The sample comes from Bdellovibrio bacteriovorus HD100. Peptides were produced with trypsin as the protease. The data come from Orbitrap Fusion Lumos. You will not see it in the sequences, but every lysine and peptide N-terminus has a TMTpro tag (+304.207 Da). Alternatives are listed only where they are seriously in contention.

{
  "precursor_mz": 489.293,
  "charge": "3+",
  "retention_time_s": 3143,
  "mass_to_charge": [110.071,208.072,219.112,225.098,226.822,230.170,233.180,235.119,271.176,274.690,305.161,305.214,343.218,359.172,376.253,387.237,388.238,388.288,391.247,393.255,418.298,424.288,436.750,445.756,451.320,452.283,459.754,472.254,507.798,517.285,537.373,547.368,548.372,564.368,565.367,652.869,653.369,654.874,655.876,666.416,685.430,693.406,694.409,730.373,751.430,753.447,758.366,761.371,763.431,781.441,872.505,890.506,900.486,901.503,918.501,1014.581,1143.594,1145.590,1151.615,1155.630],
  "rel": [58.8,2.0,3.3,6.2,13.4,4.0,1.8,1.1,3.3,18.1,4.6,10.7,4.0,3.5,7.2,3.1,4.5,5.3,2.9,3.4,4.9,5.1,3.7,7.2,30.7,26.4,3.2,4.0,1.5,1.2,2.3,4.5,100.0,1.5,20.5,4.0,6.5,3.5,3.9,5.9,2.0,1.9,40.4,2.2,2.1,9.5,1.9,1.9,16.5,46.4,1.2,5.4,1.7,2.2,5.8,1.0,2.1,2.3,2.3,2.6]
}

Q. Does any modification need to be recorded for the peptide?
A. Modifications to report: none.

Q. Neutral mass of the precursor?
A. By the relation M = (m/z − 1.00728) × 3, M is 1464.857 Da.

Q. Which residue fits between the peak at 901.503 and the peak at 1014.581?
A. Gap: 113.078 | Match: leucine or isoleucine (L/I) | Residue mass: 113.084

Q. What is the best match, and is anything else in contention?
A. FLESHPK
Est. probability: 99%

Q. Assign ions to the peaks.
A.
mz,ion
110.071,imm H
225.098,int. SH
235.119,int. HP
274.690,y2++
305.214,intact tag
343.218,y3++
424.288,a1+
451.320,y1+
452.283,b1+
459.754,b5++
507.798,y6++
537.373,a2+
548.372,y2+
565.367,b2+
666.416,a3+
685.430,y3+
694.409,b3+
753.447,a4+
763.431,b4-H2O+
781.441,b4+
890.506,a5+
900.486,b5-H2O+
901.503,y5+
918.501,b5+
1014.581,y6+

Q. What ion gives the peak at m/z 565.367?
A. The ion observed at m/z 565.367 is b2+. It represents the first 2 residues (FL), charge 1+.

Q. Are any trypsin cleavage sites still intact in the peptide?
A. There are none.

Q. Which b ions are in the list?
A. b1, b2, b3, b4 and b5.